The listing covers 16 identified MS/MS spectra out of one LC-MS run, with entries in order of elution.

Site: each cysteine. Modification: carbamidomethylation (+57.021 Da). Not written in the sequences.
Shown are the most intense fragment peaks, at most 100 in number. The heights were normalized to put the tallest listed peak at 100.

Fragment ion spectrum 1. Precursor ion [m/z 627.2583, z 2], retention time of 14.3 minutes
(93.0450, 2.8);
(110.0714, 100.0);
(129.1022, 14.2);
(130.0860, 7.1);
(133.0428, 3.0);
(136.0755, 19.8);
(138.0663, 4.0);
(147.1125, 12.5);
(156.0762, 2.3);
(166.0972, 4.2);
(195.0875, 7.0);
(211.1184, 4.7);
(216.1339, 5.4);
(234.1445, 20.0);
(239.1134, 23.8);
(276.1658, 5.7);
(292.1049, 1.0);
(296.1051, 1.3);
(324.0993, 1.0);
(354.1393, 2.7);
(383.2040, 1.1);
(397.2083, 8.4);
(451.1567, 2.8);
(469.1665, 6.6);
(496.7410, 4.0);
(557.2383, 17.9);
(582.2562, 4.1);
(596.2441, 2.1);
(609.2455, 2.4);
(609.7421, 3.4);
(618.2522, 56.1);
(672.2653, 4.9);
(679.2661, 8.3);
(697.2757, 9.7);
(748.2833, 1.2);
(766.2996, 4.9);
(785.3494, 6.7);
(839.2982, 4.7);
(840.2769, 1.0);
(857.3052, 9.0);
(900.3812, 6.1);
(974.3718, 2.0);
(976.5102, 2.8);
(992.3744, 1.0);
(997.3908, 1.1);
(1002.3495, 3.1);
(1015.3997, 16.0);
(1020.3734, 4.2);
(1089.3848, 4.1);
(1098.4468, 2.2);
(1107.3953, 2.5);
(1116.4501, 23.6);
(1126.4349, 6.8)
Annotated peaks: 147.11 y1, 234.14 y2, 397.21 y3, 557.24 y4, 672.27 y5, 785.35 y6, 900.38 y7, 1015.40 y8, 1116.45 y9, 239.11 b2, 354.14 b3, 469.17 b4, 582.26 b5, 697.28 b6, 857.31 b7, 1020.37 b8, 1107.40 b9, 129.10 y1-H2O, 130.09 y1-NH3, 216.13 y2-H2O, 997.39 y8-H2O, 1098.45 y9-H2O, 451.16 b4-H2O, 679.27 b6-H2O, 839.30 b7-H2O, 1002.35 b8-H2O, 1089.38 b9-H2O, 211.12 a2, 992.37 a8, 618.25 prec-H2O 2+, 296.11 internal CY-CO, 324.10 internal CY, 110.07 imm H, 133.04 imm C(cam), 136.08 imm Y
Peptide candidates:
1) HTDDLDCYSK, 0.99

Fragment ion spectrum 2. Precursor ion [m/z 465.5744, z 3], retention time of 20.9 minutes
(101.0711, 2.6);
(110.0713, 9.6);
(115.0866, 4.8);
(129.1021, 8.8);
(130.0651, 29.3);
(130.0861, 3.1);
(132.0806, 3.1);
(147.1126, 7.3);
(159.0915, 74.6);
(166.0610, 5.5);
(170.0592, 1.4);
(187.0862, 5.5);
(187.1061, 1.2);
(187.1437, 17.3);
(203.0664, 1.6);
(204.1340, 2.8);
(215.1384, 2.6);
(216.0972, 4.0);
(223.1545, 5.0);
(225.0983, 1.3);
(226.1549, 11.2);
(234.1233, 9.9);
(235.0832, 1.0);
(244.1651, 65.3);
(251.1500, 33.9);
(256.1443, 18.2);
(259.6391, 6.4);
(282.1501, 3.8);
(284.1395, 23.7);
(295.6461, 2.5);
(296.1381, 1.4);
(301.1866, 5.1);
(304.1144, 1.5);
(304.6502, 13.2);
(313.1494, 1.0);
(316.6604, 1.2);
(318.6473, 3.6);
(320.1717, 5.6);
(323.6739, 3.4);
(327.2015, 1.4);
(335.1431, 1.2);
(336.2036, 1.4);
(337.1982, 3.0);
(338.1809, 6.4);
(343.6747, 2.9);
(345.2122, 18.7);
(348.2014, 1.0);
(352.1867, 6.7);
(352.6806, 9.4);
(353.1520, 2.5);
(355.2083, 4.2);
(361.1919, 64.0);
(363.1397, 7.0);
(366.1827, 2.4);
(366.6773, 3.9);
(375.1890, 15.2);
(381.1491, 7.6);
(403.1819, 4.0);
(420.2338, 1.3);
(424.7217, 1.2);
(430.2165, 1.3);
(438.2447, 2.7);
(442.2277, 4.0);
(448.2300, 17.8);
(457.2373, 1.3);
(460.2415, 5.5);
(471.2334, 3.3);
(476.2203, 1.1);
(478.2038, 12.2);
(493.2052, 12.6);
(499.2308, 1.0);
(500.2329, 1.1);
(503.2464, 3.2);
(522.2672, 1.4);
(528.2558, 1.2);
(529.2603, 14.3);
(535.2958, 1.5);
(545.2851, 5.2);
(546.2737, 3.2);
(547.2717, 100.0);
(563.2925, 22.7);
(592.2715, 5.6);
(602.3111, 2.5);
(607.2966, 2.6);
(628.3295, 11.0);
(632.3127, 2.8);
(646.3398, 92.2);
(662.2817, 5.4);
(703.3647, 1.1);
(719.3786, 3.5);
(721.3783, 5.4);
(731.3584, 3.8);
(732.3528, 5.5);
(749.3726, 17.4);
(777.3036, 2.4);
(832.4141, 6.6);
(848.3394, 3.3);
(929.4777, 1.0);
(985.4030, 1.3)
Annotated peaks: 147.11 y1, 244.17 y2, 345.21 y3, 460.24 y4, 547.27 y5, 646.34 y6, 323.67 y6 2+, 832.41 y7, 929.48 y8, 251.15 b2, 338.18 b3, 563.29 b5, 282.15 b5 2+, 749.37 b6, 375.19 b6 2+, 424.72 b7 2+, 129.10 y1-H2O, 130.09 y1-NH3, 226.15 y2-H2O, 327.20 y3-H2O, 442.23 y4-H2O, 628.33 y6-H2O, 632.31 y11-H2O 2+, 320.17 b3-H2O, 448.23 b4-H2O, 545.29 b5-H2O, 731.36 b6-H2O, 366.18 b6-H2O 2+, 366.68 b6-NH3 2+, 223.15 a2, 535.30 a5, 721.38 a6, 187.11 internal VS, 203.07 internal SD, 216.10 internal SQ, 225.10 internal HS, 256.14 internal PW-CO, 284.14 internal PW, 304.11 internal SDT, 313.15 internal SQP, 403.18 internal VSDT, 499.23 internal SQPW, 101.07 imm Q, 110.07 imm H, 159.09 imm W
Peptide candidates:
1) LHSQPWVSDTPK, 0.99
Apparently also in the isolation window: TIVVHADPDDMGK, 3+, precursor 466.56. Ions: 204.13 y2, 215.14 b2, 662.28 y6, 777.30 y7, 848.34 y8, 985.40 y9

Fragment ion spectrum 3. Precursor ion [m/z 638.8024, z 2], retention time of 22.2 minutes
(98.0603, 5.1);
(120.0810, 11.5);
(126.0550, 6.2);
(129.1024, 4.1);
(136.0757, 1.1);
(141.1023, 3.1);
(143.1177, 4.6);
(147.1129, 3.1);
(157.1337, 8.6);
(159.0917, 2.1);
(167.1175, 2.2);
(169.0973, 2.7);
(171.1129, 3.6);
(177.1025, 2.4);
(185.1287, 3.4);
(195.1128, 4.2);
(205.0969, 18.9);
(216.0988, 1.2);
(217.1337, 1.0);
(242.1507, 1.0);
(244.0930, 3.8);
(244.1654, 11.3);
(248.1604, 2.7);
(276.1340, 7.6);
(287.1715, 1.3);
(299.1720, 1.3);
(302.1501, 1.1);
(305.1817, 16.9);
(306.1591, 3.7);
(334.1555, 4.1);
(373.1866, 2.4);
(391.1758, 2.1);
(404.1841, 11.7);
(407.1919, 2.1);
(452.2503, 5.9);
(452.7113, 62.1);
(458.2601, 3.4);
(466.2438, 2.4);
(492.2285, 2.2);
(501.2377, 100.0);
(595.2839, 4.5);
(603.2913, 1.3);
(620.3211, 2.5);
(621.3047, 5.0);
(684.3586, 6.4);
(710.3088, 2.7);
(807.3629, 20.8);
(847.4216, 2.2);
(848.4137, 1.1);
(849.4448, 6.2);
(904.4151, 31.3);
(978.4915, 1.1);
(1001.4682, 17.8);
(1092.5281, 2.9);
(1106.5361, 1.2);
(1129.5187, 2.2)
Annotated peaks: 466.24 y4, 595.28 y5, 710.31 y6, 807.36 y7, 404.18 y7 2+, 904.42 y8, 452.71 y8 2+, 1001.47 y9, 501.24 y9 2+, 1129.52 y11, 205.10 b2, 276.13 b3, 373.19 b4, 492.23 y9-H2O 2+, 177.10 a2, 141.10 internal AP-CO, 167.12 internal PP-CO, 169.10 internal AP, 195.11 internal PP, 407.19 internal PPPD, 120.08 imm F, 136.08 imm Y
Peptide candidates:
1) FGAPPPDEAYGR, 0.99

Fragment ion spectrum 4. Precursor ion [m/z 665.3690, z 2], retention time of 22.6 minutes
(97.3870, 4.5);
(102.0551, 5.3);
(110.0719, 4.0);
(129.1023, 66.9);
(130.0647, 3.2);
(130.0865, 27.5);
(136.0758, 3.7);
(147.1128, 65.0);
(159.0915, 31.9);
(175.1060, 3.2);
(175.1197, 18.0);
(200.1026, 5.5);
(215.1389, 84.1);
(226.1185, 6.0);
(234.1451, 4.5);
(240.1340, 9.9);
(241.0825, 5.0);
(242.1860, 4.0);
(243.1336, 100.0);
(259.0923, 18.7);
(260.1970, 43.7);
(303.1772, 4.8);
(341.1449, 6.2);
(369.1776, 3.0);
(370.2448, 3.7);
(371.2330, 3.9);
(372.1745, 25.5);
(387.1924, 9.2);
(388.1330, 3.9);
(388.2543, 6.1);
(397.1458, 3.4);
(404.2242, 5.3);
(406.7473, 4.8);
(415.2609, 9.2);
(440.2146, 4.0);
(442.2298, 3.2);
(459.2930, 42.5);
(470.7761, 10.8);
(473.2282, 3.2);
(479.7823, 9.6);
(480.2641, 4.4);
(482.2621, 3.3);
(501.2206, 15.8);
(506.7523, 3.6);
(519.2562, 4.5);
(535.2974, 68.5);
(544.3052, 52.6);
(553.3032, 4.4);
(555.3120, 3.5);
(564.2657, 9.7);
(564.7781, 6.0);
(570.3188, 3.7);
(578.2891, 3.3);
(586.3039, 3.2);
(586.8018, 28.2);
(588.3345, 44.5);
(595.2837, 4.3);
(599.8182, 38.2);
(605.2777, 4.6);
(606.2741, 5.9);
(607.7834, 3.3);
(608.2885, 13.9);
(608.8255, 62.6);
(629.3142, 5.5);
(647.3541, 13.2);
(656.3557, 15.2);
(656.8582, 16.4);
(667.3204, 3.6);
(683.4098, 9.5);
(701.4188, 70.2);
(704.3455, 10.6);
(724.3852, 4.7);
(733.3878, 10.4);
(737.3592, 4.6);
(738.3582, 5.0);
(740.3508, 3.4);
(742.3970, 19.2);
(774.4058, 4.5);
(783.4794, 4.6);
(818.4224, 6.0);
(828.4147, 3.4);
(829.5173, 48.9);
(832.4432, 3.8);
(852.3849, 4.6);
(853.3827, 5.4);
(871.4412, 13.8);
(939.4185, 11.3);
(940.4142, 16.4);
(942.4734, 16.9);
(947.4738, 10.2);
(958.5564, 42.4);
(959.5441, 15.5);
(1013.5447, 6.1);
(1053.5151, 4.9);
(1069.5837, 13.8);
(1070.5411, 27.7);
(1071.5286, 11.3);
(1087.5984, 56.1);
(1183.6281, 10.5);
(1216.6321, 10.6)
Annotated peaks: 147.11 y1, 260.20 y2, 388.25 y3, 459.29 y4, 588.33 y5, 701.42 y6, 829.52 y7, 415.26 y7 2+, 958.56 y8, 479.78 y8 2+, 1087.60 y9, 544.31 y9 2+, 1216.63 y10, 608.83 y10 2+, 243.13 b2, 372.17 b3, 501.22 b4, 629.31 b5, 742.40 b6, 871.44 b7, 942.47 b8, 1070.54 b9, 1183.63 b10, 129.10 y1-H2O, 130.09 y1-NH3, 242.19 y2-H2O, 370.24 y3-H2O, 371.23 y3-NH3, 570.32 y5-H2O, 683.41 y6-H2O, 406.75 y7-NH3 2+, 470.78 y8-H2O 2+, 1069.58 y9-H2O, 535.30 y9-H2O 2+, 599.82 y10-H2O 2+, 724.39 b6-H2O, 1053.52 b9-NH3, 215.14 a2, 656.36 prec-H2O 2+, 656.86 prec-NH3 2+, 200.10 internal AQ, 241.08 internal EE-H2O, 259.09 internal EE, 388.13 internal EEE, 442.23 internal LEAQ, 102.06 imm E
Peptide candidates:
1) LEEEKLEAQLK, 0.99

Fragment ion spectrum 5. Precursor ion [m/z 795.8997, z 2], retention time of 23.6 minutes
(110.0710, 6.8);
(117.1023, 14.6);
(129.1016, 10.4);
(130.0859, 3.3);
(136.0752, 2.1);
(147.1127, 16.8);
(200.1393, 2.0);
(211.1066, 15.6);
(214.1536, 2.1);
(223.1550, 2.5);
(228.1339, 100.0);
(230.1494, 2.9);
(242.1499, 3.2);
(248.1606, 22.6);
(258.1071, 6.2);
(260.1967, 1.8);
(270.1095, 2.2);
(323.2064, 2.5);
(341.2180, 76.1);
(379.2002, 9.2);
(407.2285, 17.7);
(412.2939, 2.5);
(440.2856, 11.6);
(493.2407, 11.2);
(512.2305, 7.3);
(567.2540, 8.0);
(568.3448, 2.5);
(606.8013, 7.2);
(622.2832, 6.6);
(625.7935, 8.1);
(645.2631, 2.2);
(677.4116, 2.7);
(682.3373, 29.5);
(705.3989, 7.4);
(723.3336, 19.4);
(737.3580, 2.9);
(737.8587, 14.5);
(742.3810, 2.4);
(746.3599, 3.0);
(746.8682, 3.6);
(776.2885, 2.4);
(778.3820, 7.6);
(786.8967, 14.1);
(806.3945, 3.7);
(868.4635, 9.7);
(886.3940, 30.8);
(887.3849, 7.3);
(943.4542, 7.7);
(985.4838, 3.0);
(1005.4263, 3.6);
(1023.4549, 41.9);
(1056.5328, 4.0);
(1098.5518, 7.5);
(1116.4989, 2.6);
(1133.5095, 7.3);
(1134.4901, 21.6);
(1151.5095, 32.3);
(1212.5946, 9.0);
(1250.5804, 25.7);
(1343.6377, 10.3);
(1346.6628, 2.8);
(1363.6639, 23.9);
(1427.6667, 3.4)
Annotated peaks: 147.11 y1, 248.16 y2, 379.20 y3, 493.24 y4, 622.28 y5, 723.33 y6, 886.39 y7, 1023.45 y8, 512.23 y8 2+, 1151.51 y9, 1250.58 y10, 625.79 y10 2+, 1363.66 y11, 682.34 y11 2+, 746.36 y12 2+, 228.13 b2, 341.22 b3, 440.29 b4, 568.34 b5, 705.40 b6, 868.46 b7, 1098.55 b9, 1212.59 b10, 606.80 b10 2+, 1343.64 b11, 129.10 y1-H2O, 130.09 y1-NH3, 230.15 y2-H2O, 1133.51 y9-H2O, 1134.49 y9-NH3, 567.25 y9-H2O 2+, 737.36 y12-H2O 2+, 737.86 y12-NH3 2+, 211.11 b2-NH3, 323.21 b3-H2O, 1427.67 b12-NH3, 200.14 a2, 412.29 a4, 677.41 a6, 786.90 prec-H2O 2+, 214.15 internal QL-CO, 242.15 internal QL, 110.07 imm H, 136.08 imm Y, 746.87 y12 2+ isotope
Peptide candidates:
1) VQLVQHYTENMTK, 0.99

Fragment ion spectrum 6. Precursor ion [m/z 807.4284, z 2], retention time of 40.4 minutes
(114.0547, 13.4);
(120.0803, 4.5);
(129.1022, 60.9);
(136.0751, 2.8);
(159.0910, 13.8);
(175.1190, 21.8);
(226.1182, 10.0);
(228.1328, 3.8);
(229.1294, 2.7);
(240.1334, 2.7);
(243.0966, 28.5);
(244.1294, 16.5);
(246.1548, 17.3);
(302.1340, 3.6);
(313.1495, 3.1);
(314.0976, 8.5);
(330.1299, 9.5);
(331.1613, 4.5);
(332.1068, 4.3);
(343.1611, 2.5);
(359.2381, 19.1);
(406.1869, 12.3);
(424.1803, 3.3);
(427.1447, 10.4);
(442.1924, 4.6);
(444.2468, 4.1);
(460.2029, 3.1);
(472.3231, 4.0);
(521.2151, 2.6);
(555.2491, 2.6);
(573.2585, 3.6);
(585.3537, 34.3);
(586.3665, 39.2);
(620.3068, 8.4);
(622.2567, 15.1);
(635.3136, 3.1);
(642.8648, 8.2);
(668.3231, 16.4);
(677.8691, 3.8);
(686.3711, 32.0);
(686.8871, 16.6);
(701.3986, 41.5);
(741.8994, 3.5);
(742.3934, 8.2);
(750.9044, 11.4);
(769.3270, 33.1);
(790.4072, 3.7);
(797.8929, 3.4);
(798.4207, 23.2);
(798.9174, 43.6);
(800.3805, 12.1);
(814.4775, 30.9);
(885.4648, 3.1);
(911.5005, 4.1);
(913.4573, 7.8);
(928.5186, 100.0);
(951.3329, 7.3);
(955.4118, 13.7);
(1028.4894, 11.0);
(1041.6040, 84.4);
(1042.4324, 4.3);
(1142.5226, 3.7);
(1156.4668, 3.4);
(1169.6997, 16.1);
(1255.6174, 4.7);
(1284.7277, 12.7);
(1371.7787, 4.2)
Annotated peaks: 175.12 y1, 246.15 y2, 359.24 y3, 472.32 y4, 586.37 y5, 701.40 y6, 814.48 y7, 928.52 y8, 1041.60 y9, 1169.70 y10, 585.35 y10 2+, 1284.73 y11, 642.86 y11 2+, 750.90 y13 2+, 114.05 b1, 243.10 b2, 330.13 b3, 573.26 b5, 800.38 b7, 913.46 b8, 1028.49 b9, 1142.52 b10, 1255.62 b11, 229.13 y2-NH3, 911.50 y8-NH3, 677.87 y12-NH3 2+, 741.90 y13-H2O 2+, 742.39 y13-NH3 2+, 427.14 b4-H2O, 668.32 b6-H2O, 302.13 a3, 885.46 a8, 798.42 prec-H2O 2+, 798.92 prec-NH3 2+, 228.13 internal LN, 244.13 internal DK, 313.15 internal SDK-H2O, 314.10 internal ESD-H2O, 331.16 internal SDK, 332.11 internal ESD, 343.16 internal NID, 444.25 internal SDKL, 460.20 internal ESDK
Peptide candidates:
1) [Acetyl]-AESDKLNIDNIIAR, 0.99

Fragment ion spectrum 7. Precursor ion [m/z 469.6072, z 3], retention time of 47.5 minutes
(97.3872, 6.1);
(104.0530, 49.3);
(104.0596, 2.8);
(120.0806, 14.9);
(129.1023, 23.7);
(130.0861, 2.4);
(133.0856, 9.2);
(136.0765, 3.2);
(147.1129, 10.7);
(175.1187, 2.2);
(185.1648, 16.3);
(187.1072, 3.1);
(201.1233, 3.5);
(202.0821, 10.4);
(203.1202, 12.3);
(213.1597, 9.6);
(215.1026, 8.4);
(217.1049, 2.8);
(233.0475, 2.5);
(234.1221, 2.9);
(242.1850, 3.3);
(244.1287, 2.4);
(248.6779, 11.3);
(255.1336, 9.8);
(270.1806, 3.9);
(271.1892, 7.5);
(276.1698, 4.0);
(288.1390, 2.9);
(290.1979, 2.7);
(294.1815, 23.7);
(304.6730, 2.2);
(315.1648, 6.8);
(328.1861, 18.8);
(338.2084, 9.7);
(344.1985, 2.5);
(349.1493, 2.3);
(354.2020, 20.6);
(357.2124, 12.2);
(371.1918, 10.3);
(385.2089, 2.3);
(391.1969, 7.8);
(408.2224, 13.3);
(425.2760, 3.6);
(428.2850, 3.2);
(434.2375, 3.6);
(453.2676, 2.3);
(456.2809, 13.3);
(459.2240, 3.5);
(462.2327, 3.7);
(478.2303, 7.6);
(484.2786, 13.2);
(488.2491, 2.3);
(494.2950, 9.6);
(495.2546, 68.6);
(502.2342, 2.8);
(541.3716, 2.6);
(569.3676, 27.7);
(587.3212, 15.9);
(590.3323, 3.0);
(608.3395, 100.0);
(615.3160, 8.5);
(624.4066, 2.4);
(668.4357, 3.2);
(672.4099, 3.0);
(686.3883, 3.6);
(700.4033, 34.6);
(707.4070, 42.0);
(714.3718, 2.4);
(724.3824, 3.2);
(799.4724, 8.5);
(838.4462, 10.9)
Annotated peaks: 147.11 y1, 294.18 y2, 408.22 y3, 495.25 y4, 608.34 y5, 304.67 y5 2+, 707.41 y6, 838.45 y7, 242.19 b2, 357.21 b3, 456.28 b4, 569.37 b5, 700.40 b6, 799.47 b7, 129.10 y1-H2O, 130.09 y1-NH3, 276.17 y2-H2O, 391.20 y3-NH3, 478.23 y4-NH3, 590.33 y5-H2O, 428.29 a4, 541.37 a5, 672.41 a6, 185.16 internal VL-CO, 187.11 internal DV-CO, 201.12 internal LS, 202.08 internal SN, 213.16 internal VL, 215.10 internal DV, 244.13 internal KD, 315.16 internal LSN, 328.19 internal DVL, 344.20 internal VLM, 349.15 internal SNF, 459.22 internal DVLM, 462.23 internal LSNF, 104.05 imm M, 120.08 imm F
Peptide candidates:
1) IKDVLMVLSNFK, 0.99

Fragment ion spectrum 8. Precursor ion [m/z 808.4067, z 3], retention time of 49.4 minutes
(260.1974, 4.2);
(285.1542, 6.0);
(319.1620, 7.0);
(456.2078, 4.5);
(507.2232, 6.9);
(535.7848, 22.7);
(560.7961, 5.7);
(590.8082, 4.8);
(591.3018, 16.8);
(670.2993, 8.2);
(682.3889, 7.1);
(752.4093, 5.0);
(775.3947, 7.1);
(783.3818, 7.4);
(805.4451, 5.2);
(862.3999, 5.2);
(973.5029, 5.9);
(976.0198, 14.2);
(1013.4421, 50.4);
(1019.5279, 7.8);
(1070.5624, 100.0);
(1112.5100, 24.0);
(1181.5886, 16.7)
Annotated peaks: 319.16 y3, 682.39 y6, 973.50 y8, 1070.56 y9, 535.78 y9 2+, 670.30 b6, 783.38 b7, 1013.44 b9, 1112.51 b10, 1181.59 y10-NH3, 590.81 y10-H2O 2+, 591.30 y10-NH3 2+, 456.21 internal PTQE, 752.41 internal PYQHLI
Peptide candidates:
1) VPTQEDIDDVLQPYQHLIGDK, 0.90

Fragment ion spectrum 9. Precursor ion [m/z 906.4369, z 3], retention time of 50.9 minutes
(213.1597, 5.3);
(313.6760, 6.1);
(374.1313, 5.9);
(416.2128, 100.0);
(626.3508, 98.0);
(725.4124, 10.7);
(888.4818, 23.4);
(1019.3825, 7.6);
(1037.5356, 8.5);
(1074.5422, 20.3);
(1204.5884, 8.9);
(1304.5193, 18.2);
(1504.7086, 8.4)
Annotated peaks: 416.21 y4, 626.35 y6, 313.68 y6 2+, 725.41 y7, 888.48 y8, 1074.54 y10, 1504.71 y14, 374.13 b4
Peptide candidates:
1) DSNGETLFVHISDVEGEYVPLPGDK, 0.90

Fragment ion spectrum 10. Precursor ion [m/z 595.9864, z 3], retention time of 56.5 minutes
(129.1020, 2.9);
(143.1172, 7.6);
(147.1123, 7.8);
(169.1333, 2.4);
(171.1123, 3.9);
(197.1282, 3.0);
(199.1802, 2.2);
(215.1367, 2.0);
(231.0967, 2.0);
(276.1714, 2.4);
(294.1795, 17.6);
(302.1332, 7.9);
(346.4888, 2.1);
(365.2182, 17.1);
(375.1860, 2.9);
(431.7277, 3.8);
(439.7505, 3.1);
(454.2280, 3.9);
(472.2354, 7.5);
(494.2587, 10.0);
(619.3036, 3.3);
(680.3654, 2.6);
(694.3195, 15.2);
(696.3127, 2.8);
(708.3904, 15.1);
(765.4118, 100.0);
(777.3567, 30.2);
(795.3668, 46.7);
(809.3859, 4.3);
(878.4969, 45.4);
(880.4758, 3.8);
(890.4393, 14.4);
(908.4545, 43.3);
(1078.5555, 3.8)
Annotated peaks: 147.11 y1, 294.18 y2, 365.22 y3, 494.26 y4, 708.39 y6, 765.41 y7, 878.50 y8, 439.75 y8 2+, 197.13 b2, 694.32 b7, 795.37 b8, 908.45 b9, 1078.56 b11, 129.10 y1-H2O, 276.17 y2-H2O, 777.36 b8-H2O, 890.44 b9-H2O, 169.13 a2, 143.12 internal LG-CO, 171.11 internal LG, 215.14 internal TI, 231.10 internal TE, 302.13 internal TEA
Peptide candidates:
1) VPMGPPDTILGITEAFK, 0.99

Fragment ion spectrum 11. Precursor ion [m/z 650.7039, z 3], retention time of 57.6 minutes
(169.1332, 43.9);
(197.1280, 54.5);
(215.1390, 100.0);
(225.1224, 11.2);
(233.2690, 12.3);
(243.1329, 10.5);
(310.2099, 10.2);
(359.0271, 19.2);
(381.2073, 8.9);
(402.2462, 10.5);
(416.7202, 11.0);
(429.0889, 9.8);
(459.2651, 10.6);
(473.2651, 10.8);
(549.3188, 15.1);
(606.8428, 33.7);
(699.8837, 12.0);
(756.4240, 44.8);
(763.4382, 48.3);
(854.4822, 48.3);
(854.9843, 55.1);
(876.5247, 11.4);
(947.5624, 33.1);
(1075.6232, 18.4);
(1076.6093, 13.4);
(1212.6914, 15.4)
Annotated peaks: 402.25 y3, 549.32 y4, 763.44 y6, 876.52 y7, 947.56 y8, 1075.62 y9, 1212.69 y10, 606.84 y10 2+, 699.88 y11 2+, 756.42 y12 2+, 854.48 y14 2+, 243.13 b2, 225.12 b2-H2O, 215.14 a2, 169.13 internal PV-CO, 197.13 internal PV, 310.21 internal LPV, 854.98 y14 2+ isotope
Peptide candidates:
1) ELPVLWHQALLTFVQR, 0.99

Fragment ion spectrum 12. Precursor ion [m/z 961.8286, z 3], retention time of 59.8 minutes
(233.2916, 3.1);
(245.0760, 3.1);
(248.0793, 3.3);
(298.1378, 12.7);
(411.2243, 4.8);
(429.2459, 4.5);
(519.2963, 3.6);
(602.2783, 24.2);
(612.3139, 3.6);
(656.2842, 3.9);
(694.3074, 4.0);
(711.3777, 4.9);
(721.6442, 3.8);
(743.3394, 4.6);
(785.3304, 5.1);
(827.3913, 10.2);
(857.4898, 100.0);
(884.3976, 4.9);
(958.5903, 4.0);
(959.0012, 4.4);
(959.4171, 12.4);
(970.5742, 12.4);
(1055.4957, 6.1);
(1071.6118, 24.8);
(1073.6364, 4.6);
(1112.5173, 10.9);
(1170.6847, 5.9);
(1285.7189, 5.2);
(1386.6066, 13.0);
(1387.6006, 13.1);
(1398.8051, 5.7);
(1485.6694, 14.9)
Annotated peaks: 519.30 y4, 857.49 y7, 429.25 y7 2+, 970.57 y8, 1071.61 y9, 1170.68 y10, 1285.72 y11, 1398.81 y12, 602.28 b6, 827.39 b9, 1055.50 b11, 1386.61 b14, 1485.67 b15, 245.08 internal DE, 612.31 internal PIQCL, 1387.60 b14 isotope
Peptide candidates:
1) LTSQGDPGADLSDEVIDVTIPIQCLVK, 0.90

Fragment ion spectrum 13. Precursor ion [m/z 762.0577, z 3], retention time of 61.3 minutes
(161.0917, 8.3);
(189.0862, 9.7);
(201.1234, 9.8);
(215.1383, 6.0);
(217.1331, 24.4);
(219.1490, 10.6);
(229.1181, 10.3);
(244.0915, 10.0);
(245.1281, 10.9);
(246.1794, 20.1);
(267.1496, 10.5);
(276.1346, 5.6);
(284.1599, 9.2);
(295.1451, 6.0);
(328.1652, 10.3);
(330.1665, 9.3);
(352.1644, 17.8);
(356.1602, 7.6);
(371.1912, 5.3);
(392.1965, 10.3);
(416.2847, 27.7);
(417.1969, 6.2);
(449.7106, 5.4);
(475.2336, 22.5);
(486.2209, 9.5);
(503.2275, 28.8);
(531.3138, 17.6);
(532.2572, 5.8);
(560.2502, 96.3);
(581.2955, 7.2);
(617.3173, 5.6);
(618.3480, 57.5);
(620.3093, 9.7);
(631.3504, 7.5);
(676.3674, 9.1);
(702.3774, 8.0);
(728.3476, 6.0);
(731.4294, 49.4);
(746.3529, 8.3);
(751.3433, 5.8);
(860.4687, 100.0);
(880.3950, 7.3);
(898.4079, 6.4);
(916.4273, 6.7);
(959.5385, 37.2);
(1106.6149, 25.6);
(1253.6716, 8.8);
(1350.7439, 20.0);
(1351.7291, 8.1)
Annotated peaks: 246.18 y2, 416.28 y4, 531.31 y5, 618.35 y6, 731.43 y7, 860.47 y8, 959.54 y9, 1106.61 y10, 1253.67 y11, 1350.74 y12, 189.09 b2, 417.20 b4, 617.32 b6, 746.35 b7, 284.16 b3-H2O, 486.22 b5-H2O, 728.35 b7-H2O, 916.43 b9-H2O, 161.09 a2, 201.12 internal SI, 215.14 internal TL, 217.13 internal PF-CO, 229.12 internal LD, 245.13 internal PF, 267.15 internal FF-CO, 295.15 internal FF, 330.17 internal TLD, 392.20 internal PFF, 620.31 internal PFFVE
Peptide candidates:
1) STLDSIESTPFFVEISDGIVK, 0.99

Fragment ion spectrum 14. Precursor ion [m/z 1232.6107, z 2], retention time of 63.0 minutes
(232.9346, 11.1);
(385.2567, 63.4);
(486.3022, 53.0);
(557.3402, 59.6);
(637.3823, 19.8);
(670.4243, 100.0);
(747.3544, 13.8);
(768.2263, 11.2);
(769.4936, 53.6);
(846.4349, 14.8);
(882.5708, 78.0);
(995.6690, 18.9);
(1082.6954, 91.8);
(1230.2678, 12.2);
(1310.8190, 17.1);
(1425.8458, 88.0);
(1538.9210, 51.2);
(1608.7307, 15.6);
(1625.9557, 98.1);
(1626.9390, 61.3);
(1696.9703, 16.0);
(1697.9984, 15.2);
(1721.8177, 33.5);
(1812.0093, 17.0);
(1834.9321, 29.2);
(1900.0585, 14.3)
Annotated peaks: 385.26 y3, 486.30 y4, 557.34 y5, 670.42 y6, 769.49 y7, 882.57 y8, 995.67 y9, 1082.70 y10, 1310.82 y12, 1425.85 y13, 1538.92 y14, 1625.96 y15, 1696.97 y16, 1812.01 y17, 768.23 b7
Peptide candidates:
1) GYDDDSDASLDDISILVLATPIR, 0.99

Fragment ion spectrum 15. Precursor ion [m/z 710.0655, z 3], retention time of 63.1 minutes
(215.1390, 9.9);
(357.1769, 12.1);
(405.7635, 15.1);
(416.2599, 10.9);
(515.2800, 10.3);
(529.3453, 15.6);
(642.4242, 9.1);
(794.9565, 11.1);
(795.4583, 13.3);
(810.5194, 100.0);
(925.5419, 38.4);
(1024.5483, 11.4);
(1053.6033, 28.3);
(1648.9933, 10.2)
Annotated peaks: 416.26 y3, 529.35 y4, 642.42 y5, 810.52 y7, 405.76 y7 2+, 925.54 y8, 1053.60 y9, 215.14 a2, 357.18 internal IQD
Peptide candidates:
1) EIFNTFPIIQDPALILQR, 0.90

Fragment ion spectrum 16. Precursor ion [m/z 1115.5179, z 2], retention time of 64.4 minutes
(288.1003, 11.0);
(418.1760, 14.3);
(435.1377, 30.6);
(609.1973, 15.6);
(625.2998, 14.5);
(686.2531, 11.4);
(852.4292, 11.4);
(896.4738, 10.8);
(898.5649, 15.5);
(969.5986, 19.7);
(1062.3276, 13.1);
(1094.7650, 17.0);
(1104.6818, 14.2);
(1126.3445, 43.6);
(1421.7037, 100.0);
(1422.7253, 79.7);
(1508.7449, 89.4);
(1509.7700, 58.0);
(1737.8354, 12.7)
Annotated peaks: 625.30 y5, 852.43 y7, 1421.70 y12, 1508.74 y13, 609.20 b6, 288.10 b3-H2O, 435.14 internal MGMD
Peptide candidates:
1) SSMGMDISPIDLMNIEMFAK, 0.90

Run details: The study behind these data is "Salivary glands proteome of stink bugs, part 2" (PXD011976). The sample originates from Nezara viridula. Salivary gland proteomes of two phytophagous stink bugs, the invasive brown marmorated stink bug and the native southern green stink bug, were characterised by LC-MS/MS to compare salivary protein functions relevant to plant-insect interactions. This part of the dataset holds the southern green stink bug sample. The sample: material: salivary glands; sex and stage: mature female; extract: soluble protein extract, trypsin digest. Peptides were produced with trypsin as the protease. Mass spectrometer used: Q Exactive Plus.